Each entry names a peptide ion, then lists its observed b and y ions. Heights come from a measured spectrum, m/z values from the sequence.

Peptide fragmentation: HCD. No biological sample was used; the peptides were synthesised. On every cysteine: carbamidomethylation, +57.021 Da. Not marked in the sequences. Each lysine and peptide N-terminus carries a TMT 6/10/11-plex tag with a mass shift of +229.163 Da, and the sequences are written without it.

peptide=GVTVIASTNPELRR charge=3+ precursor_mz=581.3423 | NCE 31
175.119 44 y1
222.656 44 y3 2+
287.192 3 b1
335.703 34 y5 2+
386.260 16 b2
392.725 12 y6 2+
443.249 9 y7 2+
444.304 6 y3
486.765 12 y8 2+
487.308 19 b3
522.283 6 y9 2+
578.825 6 y10 2+
586.376 100 b4
628.359 6 y11 2+
670.399 34 y5
678.883 12 y12 2+
699.460 50 b5
728.418 6 y13 2+
770.497 34 b6
784.442 56 y6
857.529 12 b7
885.490 6 y7
958.577 6 b8
972.522 9 y8
1043.559 6 y9
1072.620 16 b9
1298.715 9 b11

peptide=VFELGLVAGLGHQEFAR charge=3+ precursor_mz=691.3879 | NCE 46
175.119 23 y1
246.156 5 y2
329.239 37 b1
393.224 12 y3
394.196 4 y6 2+
422.707 2 y7 2+
476.307 25 b2
522.267 9 y4
605.350 74 b3
650.326 17 y5
718.434 26 b4
775.455 100 b5
787.385 7 y6
844.406 12 y7
888.539 22 b6
957.490 3 y8
987.608 3 b7
1014.512 10 y9
1058.645 2 b8
1085.549 11 y10
1115.666 1 b9
1184.617 2 y11

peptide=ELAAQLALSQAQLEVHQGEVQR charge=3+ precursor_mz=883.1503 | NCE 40
175.119 13 y1
303.178 3 y2
359.213 16 b1
402.246 8 y3
427.217 3 y7 2+
472.297 20 b2
531.289 1 y4
543.334 43 b3
588.310 15 y5
614.371 37 b4
716.369 14 y6
742.430 100 b5
853.427 21 y7
855.514 30 b6
926.551 33 b7
952.496 15 y8
953.511 9 y17 2+
1039.635 9 b8
1081.538 14 y9
1126.667 3 b9
1194.623 10 y10
1254.725 2 b10
1322.681 7 y11
1325.763 1 b11
1393.718 7 y12
1521.777 2 y13
1608.809 5 y14

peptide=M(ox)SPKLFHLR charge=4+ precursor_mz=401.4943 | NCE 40
175.119 100 y1
213.135 37 y3 2+
286.669 7 y4 2+
288.203 68 y2
343.211 2 y5 2+
377.206 31 b1
380.580 3 y7 3+
425.262 98 y3
459.778 36 b4 2+
464.238 48 b2
516.320 4 b5 2+
521.840 13 y6 2+
570.366 6 y7 2+
572.330 65 y4
613.882 2 y8 2+
685.414 26 y5

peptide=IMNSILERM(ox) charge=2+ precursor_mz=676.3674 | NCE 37
166.053 12 y1
322.154 8 y2
343.254 50 b1
474.295 23 b2
588.338 28 b3
593.844 53 b8 2+
675.370 99 b4
677.365 2 y5
764.397 3 y6
788.454 100 b5
878.440 3 y7
901.538 74 b6
1009.481 12 y8
1030.580 70 b7